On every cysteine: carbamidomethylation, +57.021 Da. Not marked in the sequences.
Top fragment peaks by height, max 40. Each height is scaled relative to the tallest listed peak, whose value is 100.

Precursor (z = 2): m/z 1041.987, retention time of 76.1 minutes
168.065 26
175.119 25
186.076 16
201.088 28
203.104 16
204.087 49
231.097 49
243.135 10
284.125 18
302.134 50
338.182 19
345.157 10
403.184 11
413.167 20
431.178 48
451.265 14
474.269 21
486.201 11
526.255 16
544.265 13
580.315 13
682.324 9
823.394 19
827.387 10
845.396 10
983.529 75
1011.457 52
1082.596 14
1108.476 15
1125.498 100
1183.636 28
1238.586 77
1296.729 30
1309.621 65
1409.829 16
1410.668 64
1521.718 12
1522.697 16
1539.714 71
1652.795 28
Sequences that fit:
* TEAEIETAINGMNEEIYR (secure, 99%)
Mods: none; Elemental formula: C87H139N23O34S; Intensity explained: 73%; Backbone bonds with an ion: 14 of 17; Protein: Bleomycin hydrolase (DPMN_015176, A0A9D4ND52); Residues: 201-218; Protein's organism: Dreissena polymorpha; Observed mass: 2081.959 Da
Explained peaks:
175.12  y1
201.09  int(EA)
203.10  a2
231.10  b2
243.14  int(EI)
284.13  b3-18
302.13  b3
338.18  y2
403.18  a4
413.17  b4-18
431.18  b4
451.27  y3
526.26  b5-18
544.27  b5
580.32  y4
823.39  y6
827.39  b8-18
845.40  b8
1011.46  y8
1108.48  y9-17
1125.50  y9
1238.59  y10
1309.62  y11
1410.67  y12
1522.70  y13-17
1539.71  y13
1652.80  y14

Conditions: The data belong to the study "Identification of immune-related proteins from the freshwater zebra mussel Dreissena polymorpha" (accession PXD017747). Organism(s): Dreissena polymorpha. Proteins were subjected to digestion with trypsin. MS/MS acquired on Q Exactive HF.